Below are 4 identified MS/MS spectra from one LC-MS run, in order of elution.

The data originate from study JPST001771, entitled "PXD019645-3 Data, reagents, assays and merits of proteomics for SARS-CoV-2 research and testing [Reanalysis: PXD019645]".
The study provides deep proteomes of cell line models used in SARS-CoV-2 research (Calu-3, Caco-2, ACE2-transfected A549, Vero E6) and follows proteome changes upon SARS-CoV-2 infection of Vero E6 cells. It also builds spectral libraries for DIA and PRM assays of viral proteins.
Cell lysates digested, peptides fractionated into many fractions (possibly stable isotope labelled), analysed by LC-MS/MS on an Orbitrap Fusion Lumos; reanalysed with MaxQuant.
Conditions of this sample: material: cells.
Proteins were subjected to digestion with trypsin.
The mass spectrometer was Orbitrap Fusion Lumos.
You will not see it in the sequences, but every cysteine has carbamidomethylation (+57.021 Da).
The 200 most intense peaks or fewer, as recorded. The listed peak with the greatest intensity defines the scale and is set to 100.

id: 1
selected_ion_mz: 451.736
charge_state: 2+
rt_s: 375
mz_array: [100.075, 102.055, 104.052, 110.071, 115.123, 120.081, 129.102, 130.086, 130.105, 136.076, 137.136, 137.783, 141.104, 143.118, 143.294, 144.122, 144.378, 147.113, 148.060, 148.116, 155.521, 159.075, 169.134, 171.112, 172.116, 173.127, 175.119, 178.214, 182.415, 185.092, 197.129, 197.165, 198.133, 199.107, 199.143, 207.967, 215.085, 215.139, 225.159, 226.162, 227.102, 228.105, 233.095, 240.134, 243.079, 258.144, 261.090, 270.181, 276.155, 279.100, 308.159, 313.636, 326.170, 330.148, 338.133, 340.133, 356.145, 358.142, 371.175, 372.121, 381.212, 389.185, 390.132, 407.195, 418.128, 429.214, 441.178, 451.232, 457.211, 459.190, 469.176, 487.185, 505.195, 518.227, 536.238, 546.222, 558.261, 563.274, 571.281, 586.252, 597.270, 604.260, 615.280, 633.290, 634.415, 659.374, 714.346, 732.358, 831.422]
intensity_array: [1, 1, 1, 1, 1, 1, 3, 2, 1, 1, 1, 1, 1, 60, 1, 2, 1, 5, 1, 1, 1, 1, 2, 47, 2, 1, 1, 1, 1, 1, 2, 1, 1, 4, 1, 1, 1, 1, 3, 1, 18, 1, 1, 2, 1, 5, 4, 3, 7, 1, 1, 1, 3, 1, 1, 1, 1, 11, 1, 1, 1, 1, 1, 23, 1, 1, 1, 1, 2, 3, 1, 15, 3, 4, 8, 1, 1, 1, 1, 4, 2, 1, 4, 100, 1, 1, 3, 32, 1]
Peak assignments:
| m/z | ion |
|---|---|
| 633.290 | y5+ |
| 143.118 | a2+ |
| 171.112 | b2+ |
| 732.358 | y6+ |
| 407.195 | y3+ |
| 227.102 | PE internal |
| 487.185 | PEME internal |
| 358.142 | PEM internal |
| 536.238 | y4+ |
| 276.155 | y2+ |
| 147.113 | y1+ |
| 258.144 | y2-H2O+ |
| 261.090 | EM internal |
| 518.227 | y4-H2O+ |
| 615.280 | y5-H2O+ |
| 199.107 | PE-CO internal |
| 326.170 | VPE internal |
| 129.102 | y1-H2O+ |
| 270.181 | b3+ |
| 714.346 | y6-H2O+ |
| 144.122 | a2+ M+1 |
| 457.211 | VPEM internal |
| 172.116 | b2+ M+1 |
| 130.086 | y1-NH3+ |
| 197.129 | VP internal |
| 169.134 | VP-CO internal |
| 233.095 | EM-CO internal |
| 831.422 | y7+ |
| 228.105 | PE internal M+1 |
| 243.079 | EM-H2O internal |
| 199.143 | VV internal |
| 390.132 | EME internal |
| 102.055 | immonium E |
| 389.185 | y3-H2O+ |
| 104.052 | immonium M |
| 372.121 | EME-H2O internal |
| 340.133 | PEM-H2O internal |
| 308.159 | VPE-H2O internal |
| 198.133 | VP internal M+1 |
| 148.116 | y1+ M+1 |
| 130.105 | y1-H2O+ M+1 |
What it could be:
#1 AVVPEMEK: 99%
PTMs: none; Monoisotopic mass: 901.4579 Da; Backbone bonds with an ion: 7 of 7

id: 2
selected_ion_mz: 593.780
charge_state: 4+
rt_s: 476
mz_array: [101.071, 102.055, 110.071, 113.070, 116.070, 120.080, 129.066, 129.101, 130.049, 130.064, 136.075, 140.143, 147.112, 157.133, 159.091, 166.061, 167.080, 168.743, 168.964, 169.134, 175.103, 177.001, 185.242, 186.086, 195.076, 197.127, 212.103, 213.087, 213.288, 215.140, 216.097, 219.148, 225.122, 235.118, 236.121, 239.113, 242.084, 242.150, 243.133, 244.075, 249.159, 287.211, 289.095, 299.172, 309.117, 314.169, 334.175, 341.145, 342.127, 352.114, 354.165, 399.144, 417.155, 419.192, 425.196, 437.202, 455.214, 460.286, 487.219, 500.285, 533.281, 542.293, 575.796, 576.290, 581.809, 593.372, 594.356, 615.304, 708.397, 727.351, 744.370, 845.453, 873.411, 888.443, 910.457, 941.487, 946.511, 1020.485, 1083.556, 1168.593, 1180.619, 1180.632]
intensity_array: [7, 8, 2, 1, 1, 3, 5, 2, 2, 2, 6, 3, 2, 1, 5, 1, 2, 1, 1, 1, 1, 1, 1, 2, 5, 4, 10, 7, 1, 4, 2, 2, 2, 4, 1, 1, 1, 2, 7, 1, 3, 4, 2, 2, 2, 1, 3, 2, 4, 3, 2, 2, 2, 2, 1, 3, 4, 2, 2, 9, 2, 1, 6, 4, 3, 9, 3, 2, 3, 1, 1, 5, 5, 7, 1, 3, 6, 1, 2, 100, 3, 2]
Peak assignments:
| m/z | ion |
|---|---|
| 101.071 | a1+ |
| 136.075 | immonium Y |
| 946.511 | y8+ |
| 845.453 | y7+ |
| 159.091 | immonium W |
| 1180.619 | y10+ |
| 120.080 | immonium F |
| 581.809 | y10-H2O++ |
| 708.397 | y6+ |
| 533.281 | y9-H2O++ |
| 289.095 | b2+ |
| 110.071 | immonium H |
| 1083.556 | y9+ |
| 460.286 | y4+ |
| 399.144 | b3-H2O+ |
| 417.155 | b3+ |
| 542.293 | y9++ |
What it could be:
#1 QCQPWNSQYPHTHTFTALR: 90%
PTMs: only the fixed ones; Monoisotopic mass: 2371.0916 Da; Backbone bonds with an ion: 8 of 18

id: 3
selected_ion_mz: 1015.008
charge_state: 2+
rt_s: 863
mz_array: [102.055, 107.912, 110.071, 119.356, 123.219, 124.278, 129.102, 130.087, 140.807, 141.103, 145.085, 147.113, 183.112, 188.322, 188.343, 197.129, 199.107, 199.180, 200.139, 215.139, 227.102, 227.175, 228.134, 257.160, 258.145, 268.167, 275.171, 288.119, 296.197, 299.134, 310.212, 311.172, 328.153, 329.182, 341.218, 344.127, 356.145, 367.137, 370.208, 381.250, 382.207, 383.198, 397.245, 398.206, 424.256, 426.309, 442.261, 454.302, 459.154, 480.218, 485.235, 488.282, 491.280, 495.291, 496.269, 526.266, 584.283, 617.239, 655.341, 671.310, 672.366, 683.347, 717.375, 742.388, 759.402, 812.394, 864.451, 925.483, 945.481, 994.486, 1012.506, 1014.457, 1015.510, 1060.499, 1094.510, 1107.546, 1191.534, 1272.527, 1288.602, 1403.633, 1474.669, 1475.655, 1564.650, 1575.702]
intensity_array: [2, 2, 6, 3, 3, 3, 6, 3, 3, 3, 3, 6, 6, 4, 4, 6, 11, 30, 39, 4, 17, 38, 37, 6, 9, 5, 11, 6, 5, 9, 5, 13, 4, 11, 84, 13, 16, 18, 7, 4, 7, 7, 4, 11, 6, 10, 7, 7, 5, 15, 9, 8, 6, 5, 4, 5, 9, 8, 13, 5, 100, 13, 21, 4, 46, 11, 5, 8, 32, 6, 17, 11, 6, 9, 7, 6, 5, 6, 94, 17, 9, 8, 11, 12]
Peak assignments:
| m/z | ion |
|---|---|
| 672.366 | y6+ |
| 1288.602 | y11+ |
| 341.218 | b3+ |
| 759.402 | y7+ |
| 200.139 | LN-CO internal |
| 227.175 | b2+ |
| 228.134 | LN internal |
| 945.481 | y8+ |
| 199.180 | a2+ |
| 1403.633 | y12+ |
| 655.341 | y6-NH3+ |
| 311.172 | NIT-H2O internal |
| 344.127 | DPM internal |
| 1575.702 | y14+ |
| 329.182 | NIT internal |
| 275.171 | y2+ |
| 398.206 | PSNV internal |
| 426.309 | a4+ |
| 1474.669 | y13+ |
| 299.134 | PSN internal |
| 258.145 | y2-NH3+ |
| 1060.499 | y9+ |
| 488.282 | y4+ |
| 617.239 | PMDWS internal |
| 454.302 | b4+ |
| 129.102 | y1-H2O+ |
| 147.113 | y1+ |
| 197.129 | IT-H2O internal |
| 257.160 | y2-H2O+ |
| 288.119 | TAD internal |
| 1191.534 | y10+ |
| 459.154 | DPMD internal |
| 215.139 | IT internal |
| 742.388 | y7-NH3+ |
| 130.087 | y1-NH3+ |
What it could be:
#1 LLNITADPMDWSPSNVQK: 99%
PTMs: none; Monoisotopic mass: 2027.9986 Da; Backbone bonds with an ion: 14 of 17

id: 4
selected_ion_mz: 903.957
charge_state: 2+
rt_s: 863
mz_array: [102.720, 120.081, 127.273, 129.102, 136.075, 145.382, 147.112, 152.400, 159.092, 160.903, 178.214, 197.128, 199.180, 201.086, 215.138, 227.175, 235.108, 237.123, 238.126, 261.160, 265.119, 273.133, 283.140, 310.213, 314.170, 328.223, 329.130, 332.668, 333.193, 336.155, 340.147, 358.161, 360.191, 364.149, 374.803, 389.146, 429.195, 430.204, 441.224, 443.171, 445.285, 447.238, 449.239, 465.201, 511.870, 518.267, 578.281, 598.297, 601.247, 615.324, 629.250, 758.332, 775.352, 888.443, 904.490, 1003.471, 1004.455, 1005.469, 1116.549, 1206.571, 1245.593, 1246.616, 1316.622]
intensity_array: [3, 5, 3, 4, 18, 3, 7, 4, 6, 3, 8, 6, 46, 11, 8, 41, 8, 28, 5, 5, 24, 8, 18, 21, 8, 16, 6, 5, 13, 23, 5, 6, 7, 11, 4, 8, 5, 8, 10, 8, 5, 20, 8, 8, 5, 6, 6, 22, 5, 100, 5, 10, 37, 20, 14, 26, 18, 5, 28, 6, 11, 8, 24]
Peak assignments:
| m/z | ion |
|---|---|
| 615.324 | y5+ |
| 199.180 | a2+ |
| 227.175 | b2+ |
| 775.352 | y6+ |
| 237.123 | TY-CO internal |
| 1116.549 | y9+ |
| 1003.471 | y8+ |
| 265.119 | TY internal |
| 1316.622 | y11+ |
| 336.155 | TYA internal |
| 598.297 | y5-NH3+ |
| 310.213 | b3-H2O+ |
| 888.443 | y7+ |
| 447.238 | y3+ |
| 283.140 | PAN internal |
| 136.075 | immonium Y |
| 328.223 | b3+ |
| 333.193 | y2+ |
| 364.149 | YAE internal |
| 1245.593 | y10+ |
| 201.086 | AE internal |
| 758.332 | y6-NH3+ |
| 430.204 | y3-NH3+ |
| 314.170 | AEI internal |
| 389.146 | DIC internal |
| 235.108 | YA internal |
| 443.171 | CPAN internal |
| 465.201 | TYAE internal |
| 215.138 | LT internal |
| 449.239 | LTYA internal |
| 147.112 | y1+ |
| 159.092 | immonium W |
| 197.128 | LT-H2O internal |
| 518.267 | y4+ |
| 358.161 | EID internal |
| 429.195 | AEID internal |
| 340.147 | EID-H2O internal |
| 238.126 | TY-CO internal M+1 |
| 129.102 | y1-H2O+ |
What it could be:
#1 LLTYAEIDICPANWK: 99%
PTMs: only the fixed ones; Monoisotopic mass: 1805.9022 Da; Backbone bonds with an ion: 13 of 14